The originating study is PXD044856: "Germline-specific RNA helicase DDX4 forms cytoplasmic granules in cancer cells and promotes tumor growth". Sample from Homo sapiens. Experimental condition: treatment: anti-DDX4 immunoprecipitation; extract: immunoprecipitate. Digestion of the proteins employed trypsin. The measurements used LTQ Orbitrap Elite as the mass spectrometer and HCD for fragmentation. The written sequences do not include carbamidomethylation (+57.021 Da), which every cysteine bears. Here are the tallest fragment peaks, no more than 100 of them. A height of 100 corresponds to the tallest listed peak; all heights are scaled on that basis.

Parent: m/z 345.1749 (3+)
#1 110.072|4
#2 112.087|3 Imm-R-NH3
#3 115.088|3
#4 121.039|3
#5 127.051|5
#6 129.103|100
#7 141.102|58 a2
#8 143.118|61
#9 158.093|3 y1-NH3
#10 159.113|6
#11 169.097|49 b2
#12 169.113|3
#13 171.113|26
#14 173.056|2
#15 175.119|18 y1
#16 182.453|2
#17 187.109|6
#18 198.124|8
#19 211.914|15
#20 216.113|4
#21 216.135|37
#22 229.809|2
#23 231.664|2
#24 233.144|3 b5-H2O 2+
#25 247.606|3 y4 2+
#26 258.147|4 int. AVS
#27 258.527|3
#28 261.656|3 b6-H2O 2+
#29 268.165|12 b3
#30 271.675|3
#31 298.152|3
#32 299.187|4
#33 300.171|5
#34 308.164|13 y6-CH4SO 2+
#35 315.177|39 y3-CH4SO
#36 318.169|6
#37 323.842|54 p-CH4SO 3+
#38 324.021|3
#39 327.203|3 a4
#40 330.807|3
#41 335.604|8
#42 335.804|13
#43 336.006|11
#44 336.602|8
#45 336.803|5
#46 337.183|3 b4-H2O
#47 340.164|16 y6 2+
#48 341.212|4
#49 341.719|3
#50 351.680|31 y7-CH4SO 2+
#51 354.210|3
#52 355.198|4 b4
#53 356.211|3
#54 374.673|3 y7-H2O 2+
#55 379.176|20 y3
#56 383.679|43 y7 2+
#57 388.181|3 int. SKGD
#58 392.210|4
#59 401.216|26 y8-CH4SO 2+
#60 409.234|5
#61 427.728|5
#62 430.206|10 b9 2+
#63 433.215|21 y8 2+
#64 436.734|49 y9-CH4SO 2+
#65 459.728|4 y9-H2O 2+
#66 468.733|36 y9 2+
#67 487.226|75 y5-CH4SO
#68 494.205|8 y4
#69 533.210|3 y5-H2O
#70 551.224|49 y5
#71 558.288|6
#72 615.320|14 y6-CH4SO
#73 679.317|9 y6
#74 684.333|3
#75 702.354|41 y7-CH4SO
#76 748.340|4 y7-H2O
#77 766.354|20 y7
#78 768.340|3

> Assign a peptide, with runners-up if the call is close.
PAVSKGDGM[+15.9949]R
Probability: 0.99
Other possibilities: none

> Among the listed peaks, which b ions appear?
b2, b3, b4 and b9.